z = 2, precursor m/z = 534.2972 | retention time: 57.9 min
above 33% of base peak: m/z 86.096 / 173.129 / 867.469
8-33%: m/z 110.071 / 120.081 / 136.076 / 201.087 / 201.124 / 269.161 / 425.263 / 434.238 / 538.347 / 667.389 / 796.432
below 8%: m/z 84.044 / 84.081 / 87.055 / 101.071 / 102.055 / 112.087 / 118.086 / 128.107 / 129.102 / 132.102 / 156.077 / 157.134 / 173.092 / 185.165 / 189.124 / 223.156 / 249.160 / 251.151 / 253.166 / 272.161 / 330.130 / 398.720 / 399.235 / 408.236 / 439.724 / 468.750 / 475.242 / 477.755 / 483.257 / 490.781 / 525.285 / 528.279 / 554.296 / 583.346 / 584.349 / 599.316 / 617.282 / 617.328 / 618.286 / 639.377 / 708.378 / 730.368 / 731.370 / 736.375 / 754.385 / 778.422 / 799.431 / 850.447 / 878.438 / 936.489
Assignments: {"132.102": "y1+ +I", "269.161": "y2+ +H", "425.263": "y3+ +R", "538.347": "y4+ +L", "667.389": "y5+ +E", "796.432": "y6+ +E", "398.720": "y6++", "867.469": "y7+ +A", "434.238": "y7++", "490.781": "y8++ +L", "201.124": "b2+ +SL", "272.161": "b3+ +A", "799.431": "b7+", "936.489": "b8+ +H", "468.750": "b8++", "251.151": "y2-H2O+", "408.236": "y3-NH3+", "778.422": "y6-H2O+", "850.447": "y7-NH3+", "173.129": "a2+", "173.092": "AE-CO internal", "201.087": "AE internal", "330.130": "AEE internal", "399.235": "ELR internal", "528.279": "EELR internal", "84.044": "immonium E-H2O", "86.096": "immonium L/I", "102.055": "immonium E", "110.071": "immonium H", "112.087": "immonium R-NH3"}
Rank 1: SLAEELRHI
Certainty: almost certain, 99%
PTMs: none | Calculated monoisotopic mass: 1066.5771 Da | Cleavages seen: 8 of 8 | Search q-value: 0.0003 | Measured neutral mass: 1066.580 Da | Order not fixed by the main ion series: none

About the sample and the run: Taxon: Homo sapiens. Experimental condition: run type: fraction series; strain: SK-N-MC expressing HLA-A*02:01; material: cells; health: Ewing sarcoma; treatment: interferon gamma; dose: 100 IU/mL; time: 24 h; extract: HLA class I peptides (bb7.2 immunoprecipitation); fraction: 4. Protease digestion: not performed. The mass spectrometer used was Orbitrap Fusion, with HCD as the fragmentation method.